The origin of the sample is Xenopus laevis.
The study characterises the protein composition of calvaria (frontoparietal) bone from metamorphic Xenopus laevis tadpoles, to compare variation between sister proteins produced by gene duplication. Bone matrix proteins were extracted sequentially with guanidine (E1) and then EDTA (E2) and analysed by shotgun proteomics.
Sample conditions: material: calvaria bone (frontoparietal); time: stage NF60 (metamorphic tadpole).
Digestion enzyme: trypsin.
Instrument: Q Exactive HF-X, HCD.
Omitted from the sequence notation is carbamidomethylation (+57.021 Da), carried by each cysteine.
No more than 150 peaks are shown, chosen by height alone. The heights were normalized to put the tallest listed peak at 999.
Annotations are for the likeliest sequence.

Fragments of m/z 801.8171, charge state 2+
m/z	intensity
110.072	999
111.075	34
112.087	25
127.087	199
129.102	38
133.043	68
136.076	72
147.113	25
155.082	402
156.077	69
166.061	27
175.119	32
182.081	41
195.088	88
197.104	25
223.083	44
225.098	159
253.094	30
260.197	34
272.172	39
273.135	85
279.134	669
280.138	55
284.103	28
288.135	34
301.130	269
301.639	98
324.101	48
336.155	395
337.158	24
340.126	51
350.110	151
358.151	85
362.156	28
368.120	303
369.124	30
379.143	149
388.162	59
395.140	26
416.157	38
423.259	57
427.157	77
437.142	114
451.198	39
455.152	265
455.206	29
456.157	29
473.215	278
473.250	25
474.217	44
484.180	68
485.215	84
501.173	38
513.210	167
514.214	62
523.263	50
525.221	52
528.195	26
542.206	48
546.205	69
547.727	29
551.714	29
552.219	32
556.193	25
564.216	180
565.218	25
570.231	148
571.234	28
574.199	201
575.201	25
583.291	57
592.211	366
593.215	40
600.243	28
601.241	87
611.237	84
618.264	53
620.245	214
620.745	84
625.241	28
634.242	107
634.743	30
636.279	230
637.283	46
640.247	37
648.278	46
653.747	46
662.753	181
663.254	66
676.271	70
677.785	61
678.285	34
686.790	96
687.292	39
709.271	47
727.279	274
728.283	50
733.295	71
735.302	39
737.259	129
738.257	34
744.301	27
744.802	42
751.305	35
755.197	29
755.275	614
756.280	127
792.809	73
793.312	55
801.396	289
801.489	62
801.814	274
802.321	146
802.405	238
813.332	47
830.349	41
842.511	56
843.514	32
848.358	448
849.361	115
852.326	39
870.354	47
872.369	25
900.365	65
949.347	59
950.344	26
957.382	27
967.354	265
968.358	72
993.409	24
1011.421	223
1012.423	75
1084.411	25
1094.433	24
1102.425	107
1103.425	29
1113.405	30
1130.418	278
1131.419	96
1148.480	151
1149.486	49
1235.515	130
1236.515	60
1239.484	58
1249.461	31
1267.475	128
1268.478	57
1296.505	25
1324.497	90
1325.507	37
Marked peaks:
m/z 182.081: y1+ +Y
m/z 279.134: y2+ +P
m/z 336.155: y3+ +G
m/z 473.215: y4+ +H
m/z 636.279: y5+ +Y
m/z 751.305: y6+ +D
m/z 848.358: y7+ +P
m/z 1011.421: y8+ +Y
m/z 1148.480: y9+ +H
m/z 1235.515: y10+ +S
m/z 618.264: y10++
m/z 686.790: y11++ +H
m/z 744.301: y12++ +D
m/z 368.120: b3+ +DDH
m/z 455.152: b4+ +S
m/z 592.211: b5+ +H
m/z 755.275: b6+ +Y
m/z 852.326: b7+ +P
m/z 967.354: b8+ +D
m/z 484.180: b8++
m/z 1130.418: b9+ +Y
m/z 1267.475: b10+ +H
m/z 634.242: b10++
m/z 1324.497: b11+ +G
m/z 662.753: b11++
m/z 455.206: y4-H2O+
m/z 733.295: y6-H2O+
m/z 830.349: y7-H2O+
m/z 993.409: y8-H2O+
m/z 677.785: y11-H2O++
m/z 735.302: y12-H2O++
m/z 350.110: b3-H2O+
m/z 437.142: b4-H2O+
m/z 574.199: b5-H2O+
m/z 737.259: b6-H2O+
m/z 949.347: b8-H2O+
m/z 1249.461: b10-H2O+
m/z 625.241: b10-H2O++
m/z 653.747: b11-H2O++
m/z 340.126: a3+
m/z 427.157: a4+
m/z 564.216: a5+
m/z 727.279: a6+
m/z 1102.425: a9+
m/z 1239.484: a10+
m/z 1296.505: a11+
m/z 792.809: precursor-H2O++
m/z 801.814: precursor++
m/z 127.087: GP-CO internal
m/z 155.082: GP internal
m/z 195.088: HG internal
m/z 197.104: HS-CO internal
m/z 225.098: HS internal
m/z 253.094: DH internal
m/z 273.135: HY-CO internal
m/z 301.130: HY internal
m/z 358.151: YHG internal
m/z 362.156: HSH internal
m/z 388.162: SHY internal
m/z 416.157: DYH internal
m/z 485.215: SHYP internal
m/z 513.210: HYPD internal
m/z 525.221: HSHY internal
m/z 570.231: PDYHG internal
m/z 110.072: imm. H
m/z 136.076: imm. Y
m/z 111.075: imm. H isotope
m/z 280.138: y2+ isotope
m/z 337.158: y3+ isotope
m/z 369.124: b3+ isotope
m/z 456.157: b4+ isotope
m/z 474.217: y4+ isotope
m/z 514.214: HYPD internal isotope
m/z 565.218: a5+ isotope
m/z 571.234: PDYHG internal isotope
m/z 575.201: b5-H2O+ isotope
m/z 593.215: b5+ isotope
m/z 634.743: b10++ isotope
m/z 637.283: y5+ isotope
m/z 663.254: b11++ isotope
m/z 678.285: y11-H2O++ isotope
m/z 687.292: y11++ isotope
m/z 728.283: a6+ isotope
m/z 738.257: b6-H2O+ isotope
m/z 744.802: y12++ isotope
m/z 756.280: b6+ isotope
m/z 793.312: precursor-H2O++ isotope
m/z 802.321: precursor++ isotope
m/z 849.361: y7+ isotope
m/z 950.344: b8-H2O+ isotope
m/z 968.358: b8+ isotope
m/z 1012.423: y8+ isotope
m/z 1103.425: a9+ isotope
m/z 1131.419: b9+ isotope
m/z 1149.486: y9+ isotope
m/z 1236.515: y10+ isotope
m/z 1268.478: b10+ isotope
m/z 1325.507: b11+ isotope
Proposed peptide: DDHSHYPDYHGPY
Posterior probability: 99%
Not ruled out: none close
Elemental formula: C72H87N19O24; Calculated monoisotopic mass: 1601.6171 Da; Precursor error: +1.6 ppm; Matched intensity: 80%; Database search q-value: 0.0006; Measured neutral mass: 1601.620 Da